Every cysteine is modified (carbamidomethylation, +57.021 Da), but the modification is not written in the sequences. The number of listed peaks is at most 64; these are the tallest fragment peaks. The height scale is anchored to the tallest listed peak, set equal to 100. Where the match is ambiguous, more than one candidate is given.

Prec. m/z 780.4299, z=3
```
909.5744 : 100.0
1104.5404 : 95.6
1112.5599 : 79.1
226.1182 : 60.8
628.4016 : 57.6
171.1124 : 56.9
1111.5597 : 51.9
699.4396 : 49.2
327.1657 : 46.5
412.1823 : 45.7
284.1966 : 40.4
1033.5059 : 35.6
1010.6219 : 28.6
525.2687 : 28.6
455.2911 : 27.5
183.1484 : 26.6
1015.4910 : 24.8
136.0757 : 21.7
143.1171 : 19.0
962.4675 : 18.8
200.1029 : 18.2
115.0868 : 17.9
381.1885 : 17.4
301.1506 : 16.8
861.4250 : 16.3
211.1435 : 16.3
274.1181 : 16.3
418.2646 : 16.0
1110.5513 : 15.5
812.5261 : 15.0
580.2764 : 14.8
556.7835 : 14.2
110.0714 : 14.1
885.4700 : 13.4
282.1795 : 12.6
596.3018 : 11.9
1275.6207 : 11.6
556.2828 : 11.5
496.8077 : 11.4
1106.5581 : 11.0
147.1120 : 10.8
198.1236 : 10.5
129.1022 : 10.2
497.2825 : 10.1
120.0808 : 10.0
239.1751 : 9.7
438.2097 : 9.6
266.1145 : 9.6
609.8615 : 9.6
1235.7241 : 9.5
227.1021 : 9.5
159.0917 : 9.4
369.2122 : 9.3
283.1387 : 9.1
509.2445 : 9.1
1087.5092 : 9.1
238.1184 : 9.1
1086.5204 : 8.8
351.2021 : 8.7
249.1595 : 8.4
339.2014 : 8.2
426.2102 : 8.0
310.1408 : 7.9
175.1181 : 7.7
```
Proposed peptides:
1. [Gln->pyro-Glu]-QTAQIAQHTAAPQTPIAPISALK (prob. 0.99)
Elemental formula: C104H171N29O32
Theoretical neutral mass: 2338.2645 Da
Backbone bonds with an ion: 14 of 22
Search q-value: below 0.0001
Precursor neutral mass: 2338.268 Da
Ions assigned:
110.0714	Imm-H
129.1022	y_1-18
147.1120	y_1
183.1484	PI-28 internal
198.1236	PQ-28 internal
200.1029	AQ internal
211.1435	PI internal
226.1182	PQ internal
266.1145	b_3-18
282.1795	PIA internal
283.1387	TAQ-18 internal
301.1506	TAQ internal
327.1657	PQT internal
369.2122	APIS internal
381.1885	HTAA internal
412.1823	b_4
418.2646	y_4
438.2097	AQHT internal
455.2911	y_9(2+)
496.8077	y_10-18(2+)
525.2687	b_5
596.3018	b_6
609.8615	y_12-17(2+)
628.4016	y_6
699.4396	y_7
812.5261	y_8
861.4250	b_8
909.5744	y_9
962.4675	b_9
1010.6219	y_10
1015.4910	b_10-18
1033.5059	b_10
1086.5204	b_11-18
1087.5092	b_11-17
1104.5404	b_11
1235.7241	y_12

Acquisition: Proteins were subjected to digestion with trypsin. The measurements used Q Exactive as the mass spectrometer and HCD for fragmentation.